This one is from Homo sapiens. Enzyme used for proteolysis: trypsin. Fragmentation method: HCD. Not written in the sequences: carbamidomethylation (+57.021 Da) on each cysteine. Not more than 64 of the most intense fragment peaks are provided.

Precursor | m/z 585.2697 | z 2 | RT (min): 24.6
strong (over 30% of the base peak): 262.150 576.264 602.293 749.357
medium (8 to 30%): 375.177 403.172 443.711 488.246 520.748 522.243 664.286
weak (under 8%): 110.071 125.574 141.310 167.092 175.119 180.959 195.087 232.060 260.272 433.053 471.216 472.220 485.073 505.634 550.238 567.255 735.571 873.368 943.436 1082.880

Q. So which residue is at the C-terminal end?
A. Arginine, symbol R.

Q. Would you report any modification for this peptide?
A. None to report.

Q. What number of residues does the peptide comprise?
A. Peptide length = 10 residues.

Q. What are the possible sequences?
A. EPGHFNPESR (confidence 99%)

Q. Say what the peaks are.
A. 110.07 imm(H) | 167.09 internal-GH-CO | 175.12 y1 | 195.09 internal-GH | 262.15 y2 | 403.17 b4-H2O | 443.71 y7++ | 471.22 y4-NH3 | 472.22 y8++ | 488.25 y4 | 520.75 y9++ | 550.24 b5-H2O | 576.26 prec-H2O++ | 602.29 y5 | 664.29 b6-H2O | 749.36 y6 | 943.44 y8

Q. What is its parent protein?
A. Leucine-rich repeat flightless-interacting protein 1 (LRRFIP1, Q32MZ4), residues 780 to 789.

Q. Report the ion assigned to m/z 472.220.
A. At m/z 472.220 the ion is y8++, which denotes the last 8 residues (GHFNPESR), charge 2+.

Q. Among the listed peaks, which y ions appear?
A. y1, y2, y4, y5, y6, y7, y8 and y9.

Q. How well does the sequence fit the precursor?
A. The calculated m/z equals 585.2703; accordingly, the error equals -1.1 ppm.